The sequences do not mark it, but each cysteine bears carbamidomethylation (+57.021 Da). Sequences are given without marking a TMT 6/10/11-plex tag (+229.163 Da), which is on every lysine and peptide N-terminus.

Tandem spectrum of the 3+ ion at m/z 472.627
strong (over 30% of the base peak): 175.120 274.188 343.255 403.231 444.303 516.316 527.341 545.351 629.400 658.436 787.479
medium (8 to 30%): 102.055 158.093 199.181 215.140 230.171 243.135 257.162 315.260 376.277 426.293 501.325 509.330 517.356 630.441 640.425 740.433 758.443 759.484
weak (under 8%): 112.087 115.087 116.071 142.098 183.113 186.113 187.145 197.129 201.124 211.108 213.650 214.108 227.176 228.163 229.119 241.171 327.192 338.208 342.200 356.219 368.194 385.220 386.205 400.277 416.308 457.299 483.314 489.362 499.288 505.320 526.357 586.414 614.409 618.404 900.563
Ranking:
* LTTLELLEVR | 99%
PTMs: only the fixed ones
Formula: C61[13C]4H115N14[15N]O19
Matched intensity: 87%
Bond coverage: 9 of 9
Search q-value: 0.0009
From protein: Spectrin beta chain, non-erythrocytic 1 (SPTBN1, Q01082)
Position in protein: 2079-2088
Species: Homo sapiens
Measured neutral mass: 1414.859 Da
Matched peaks: 102.055 [imm E], 112.087 [imm R-NH3], 158.093 [y1-NH3], 175.120 [y1], 187.145 [int. TL-CO], 197.129 [int. TL-H2O], 199.181 [int. LL-CO], 201.124 [int. EV-CO], 211.108 [int. EV-H2O], 215.140 [int. TL], 227.176 [int. LL], 229.119 [int. EV], 230.171 [tag ion], 243.135 [int. LE], 257.162 [y2-NH3], 274.188 [y2], 315.260 [a1], 338.208 [int. LEL-H2O], 342.200 [int. LEV], 343.255 [b1], 356.219 [int. LEL], 385.220 [y3-H2O], 386.205 [y3-NH3], 403.231 [y3], 416.308 [a2], 426.293 [b2-H2O], 444.303 [b2], 499.288 [y4-NH3], 516.316 [y4], 517.356 [a3], 527.341 [b3-H2O], 545.351 [b3], 629.400 [y5], 630.441 [a4], 640.425 [b4-H2O], 658.436 [b4], 740.433 [y6-H2O], 758.443 [y6], 759.484 [a5], 787.479 [b5], 900.563 [b6]

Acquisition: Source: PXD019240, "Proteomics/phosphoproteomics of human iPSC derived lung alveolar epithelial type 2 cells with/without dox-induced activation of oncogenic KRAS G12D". Source species: Homo sapiens. Sample conditions: strain: iPSC line with NKX2-1 GFP and SFTPC tdTomato reporters; material: iPSC-derived alveolar epithelial type 2 cells; genotype: doxycycline-inducible KRAS G12D in AAVS1; extract: whole proteome; tmt mix: doxycycline vs vehicle. Digestion was done with trypsin. Tandem mass spectra were obtained on Q Exactive HF-X. Multiply charged fragments may be listed at their singly charged m/z, since the data were charge-deconvoluted.